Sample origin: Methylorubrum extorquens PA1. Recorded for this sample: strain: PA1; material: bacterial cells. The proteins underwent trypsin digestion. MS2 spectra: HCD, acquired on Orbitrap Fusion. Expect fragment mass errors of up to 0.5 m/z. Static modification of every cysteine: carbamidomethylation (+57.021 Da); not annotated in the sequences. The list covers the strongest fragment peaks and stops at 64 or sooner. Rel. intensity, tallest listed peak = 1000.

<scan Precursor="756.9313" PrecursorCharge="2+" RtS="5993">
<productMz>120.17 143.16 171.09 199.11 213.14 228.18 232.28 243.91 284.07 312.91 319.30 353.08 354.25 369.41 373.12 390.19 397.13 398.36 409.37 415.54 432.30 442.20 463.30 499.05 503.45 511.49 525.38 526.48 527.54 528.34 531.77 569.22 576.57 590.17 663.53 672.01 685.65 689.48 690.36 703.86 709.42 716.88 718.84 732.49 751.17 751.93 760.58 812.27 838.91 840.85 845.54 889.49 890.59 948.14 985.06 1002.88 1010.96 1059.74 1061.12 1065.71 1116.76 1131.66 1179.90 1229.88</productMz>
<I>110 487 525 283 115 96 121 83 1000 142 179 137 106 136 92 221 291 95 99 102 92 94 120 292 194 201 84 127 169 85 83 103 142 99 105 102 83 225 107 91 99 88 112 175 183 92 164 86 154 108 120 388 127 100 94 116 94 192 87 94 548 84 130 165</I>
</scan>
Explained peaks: 143.16 [a2]; 171.09 [b2]; 232.28 [y2]; 284.07 [b3]; 319.30 [y3]; 369.41 [a4]; 390.19 [y4]; 503.45 [y5]; 511.49 [b6]; 672.01 [y13 2+]; 689.48 [y6]; 690.36 [y6 isotope]; 760.58 [y7]; 889.49 [y8]; 890.59 [y8 isotope]; 1059.74 [y10]; 1116.76 [y11]; 1229.88 [y12]
Possible identities:
1) AVLIGGIEAWLASRG, very strong
Modifications: none | Elemental formula: C69H113N19O19 | Calculated mass: 1511.8460 Da | Precursor error: +1.3 ppm | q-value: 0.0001 | Order taken from the database: A1-V2, R14-G15